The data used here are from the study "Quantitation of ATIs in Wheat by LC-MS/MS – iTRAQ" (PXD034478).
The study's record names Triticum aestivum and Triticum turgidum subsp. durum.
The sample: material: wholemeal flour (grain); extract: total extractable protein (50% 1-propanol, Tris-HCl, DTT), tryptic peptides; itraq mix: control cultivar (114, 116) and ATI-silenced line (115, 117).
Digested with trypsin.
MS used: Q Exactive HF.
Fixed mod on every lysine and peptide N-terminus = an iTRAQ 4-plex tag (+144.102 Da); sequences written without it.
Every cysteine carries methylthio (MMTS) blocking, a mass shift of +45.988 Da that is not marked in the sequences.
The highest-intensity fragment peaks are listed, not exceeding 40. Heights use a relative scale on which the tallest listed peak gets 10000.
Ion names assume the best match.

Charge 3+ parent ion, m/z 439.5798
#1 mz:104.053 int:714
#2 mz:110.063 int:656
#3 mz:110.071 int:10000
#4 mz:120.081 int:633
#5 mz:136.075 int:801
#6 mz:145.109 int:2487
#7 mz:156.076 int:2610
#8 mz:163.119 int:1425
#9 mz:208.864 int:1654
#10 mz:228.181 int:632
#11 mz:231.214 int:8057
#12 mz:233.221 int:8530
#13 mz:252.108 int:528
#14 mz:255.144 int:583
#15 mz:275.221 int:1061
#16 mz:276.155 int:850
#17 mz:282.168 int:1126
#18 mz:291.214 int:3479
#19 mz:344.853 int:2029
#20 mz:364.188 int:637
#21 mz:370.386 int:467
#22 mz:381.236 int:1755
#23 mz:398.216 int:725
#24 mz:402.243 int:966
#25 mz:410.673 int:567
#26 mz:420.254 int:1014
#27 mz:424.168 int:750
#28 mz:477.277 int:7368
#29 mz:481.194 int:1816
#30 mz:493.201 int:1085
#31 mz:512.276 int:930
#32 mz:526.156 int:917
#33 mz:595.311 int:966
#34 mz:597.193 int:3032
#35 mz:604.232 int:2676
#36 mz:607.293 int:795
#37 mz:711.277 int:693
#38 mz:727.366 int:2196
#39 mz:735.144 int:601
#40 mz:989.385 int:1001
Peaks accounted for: 291.214 -> y1+ | 420.254 -> y2+ | 477.277 -> y3+ | 282.168 -> b1+ | 381.236 -> b2+ | 512.276 -> b3+ | 727.366 -> b5+ | 364.188 -> b5++ | 402.243 -> y2-H2O+ | 595.311 -> b4-H2O+ | 104.053 -> imm M | 110.071 -> imm H | 145.109 -> tag ion
Peptide: HVMTNLGEK
Probability correct: 0.99
Modifications: only the fixed ones
Monoisotopic mass: 1315.7162 Da
Share of listed intensity explained: 43%
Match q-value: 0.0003